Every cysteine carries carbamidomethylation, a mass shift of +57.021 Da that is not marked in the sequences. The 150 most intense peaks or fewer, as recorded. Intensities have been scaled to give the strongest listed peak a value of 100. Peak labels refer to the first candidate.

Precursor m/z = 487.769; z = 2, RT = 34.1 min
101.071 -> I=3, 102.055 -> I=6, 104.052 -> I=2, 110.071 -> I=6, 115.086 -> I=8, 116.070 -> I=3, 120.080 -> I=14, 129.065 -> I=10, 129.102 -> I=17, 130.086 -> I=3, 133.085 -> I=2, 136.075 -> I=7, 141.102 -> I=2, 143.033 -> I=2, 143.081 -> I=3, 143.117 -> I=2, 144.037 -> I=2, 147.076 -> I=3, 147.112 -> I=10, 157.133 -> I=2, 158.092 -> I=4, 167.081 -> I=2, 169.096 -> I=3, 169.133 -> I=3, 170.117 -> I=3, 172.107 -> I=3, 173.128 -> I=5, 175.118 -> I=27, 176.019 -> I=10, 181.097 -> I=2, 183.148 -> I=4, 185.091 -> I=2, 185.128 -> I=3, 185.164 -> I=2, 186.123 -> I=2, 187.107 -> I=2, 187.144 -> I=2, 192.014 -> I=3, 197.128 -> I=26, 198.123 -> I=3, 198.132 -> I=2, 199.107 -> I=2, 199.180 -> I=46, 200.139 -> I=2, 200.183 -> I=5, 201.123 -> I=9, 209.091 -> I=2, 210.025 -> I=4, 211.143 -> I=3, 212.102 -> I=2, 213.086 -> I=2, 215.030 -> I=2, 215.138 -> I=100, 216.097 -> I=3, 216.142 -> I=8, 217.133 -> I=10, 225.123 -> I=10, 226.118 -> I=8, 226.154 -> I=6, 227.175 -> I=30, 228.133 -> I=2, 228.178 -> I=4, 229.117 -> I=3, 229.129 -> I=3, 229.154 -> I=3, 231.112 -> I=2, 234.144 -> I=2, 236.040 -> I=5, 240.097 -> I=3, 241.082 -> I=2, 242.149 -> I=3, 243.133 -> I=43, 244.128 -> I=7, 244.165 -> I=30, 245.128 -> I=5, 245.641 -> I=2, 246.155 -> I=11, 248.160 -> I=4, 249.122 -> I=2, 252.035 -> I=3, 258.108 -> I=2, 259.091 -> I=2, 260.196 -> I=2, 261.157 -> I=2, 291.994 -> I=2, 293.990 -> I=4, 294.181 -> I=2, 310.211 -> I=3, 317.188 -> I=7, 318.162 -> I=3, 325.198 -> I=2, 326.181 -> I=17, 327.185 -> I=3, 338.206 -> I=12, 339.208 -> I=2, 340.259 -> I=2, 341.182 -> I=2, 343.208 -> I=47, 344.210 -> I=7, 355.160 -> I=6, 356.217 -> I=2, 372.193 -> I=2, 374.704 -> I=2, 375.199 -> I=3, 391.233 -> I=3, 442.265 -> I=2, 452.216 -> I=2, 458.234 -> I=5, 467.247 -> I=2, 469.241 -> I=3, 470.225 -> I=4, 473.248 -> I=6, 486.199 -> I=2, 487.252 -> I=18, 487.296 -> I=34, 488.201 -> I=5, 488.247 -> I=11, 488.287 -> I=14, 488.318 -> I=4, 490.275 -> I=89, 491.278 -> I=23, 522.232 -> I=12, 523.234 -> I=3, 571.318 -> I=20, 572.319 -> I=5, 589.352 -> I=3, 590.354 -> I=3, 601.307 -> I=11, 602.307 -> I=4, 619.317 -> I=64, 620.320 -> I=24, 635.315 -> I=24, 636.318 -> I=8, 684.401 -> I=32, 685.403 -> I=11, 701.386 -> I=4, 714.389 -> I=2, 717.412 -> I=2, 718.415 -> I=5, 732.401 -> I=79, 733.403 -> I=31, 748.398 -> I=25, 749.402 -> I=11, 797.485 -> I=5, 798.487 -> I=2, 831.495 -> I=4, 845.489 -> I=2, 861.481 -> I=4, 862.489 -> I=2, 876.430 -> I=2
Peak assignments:
mz,ion
175.118,y1+
246.155,y2+
343.208,y3+
490.275,y4+
245.641,y4++
619.317,y5+
732.401,y6+
845.489,y7+
243.133,b2+
356.217,b3+
158.092,y1-NH3+
229.129,y2-NH3+
325.198,y3-H2O+
326.181,y3-NH3+
473.248,y4-NH3+
601.307,y5-H2O+
714.389,y6-H2O+
225.123,b2-H2O+
338.206,b3-H2O+
467.247,b4-H2O+
102.055,a1+
215.138,a2+
141.102,internal-PA-CO
169.096,internal-PA
199.180,internal-IL-CO
217.133,internal-FP-CO
227.175,internal-IL
245.128,internal-FP
487.252,internal-LEFP
120.080,imm. F
200.183,internal-IL-CO isotope
216.142,a2+ isotope
228.178,internal-IL isotope
327.185,y3-NH3+ isotope
339.208,b3-H2O+ isotope
344.210,y3+ isotope
491.278,y4+ isotope
602.307,y5-H2O+ isotope
620.320,y5+ isotope
733.403,y6+ isotope
Matches: {"EILEFPAR": "firm, 99%"}
Mods: none
Calculated monoisotopic mass: 973.5233 Da
Neutral mass: 973.523 Da
Stretches of unproven order: none

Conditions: The sample comes from Homo sapiens. Conditions of this sample: strain: HEK293T expressing RUNX1-Clu-Myc; genotype: overexpression of RUNX1-Clu-Myc; treatment: MG132 then Lanatoside C; dose: MG132 5 µM; time: MG132 1 h, then Lanatoside C 6 h. Digested with trypsin. Spectra from Orbitrap Fusion Lumos, fragmentation method HCD.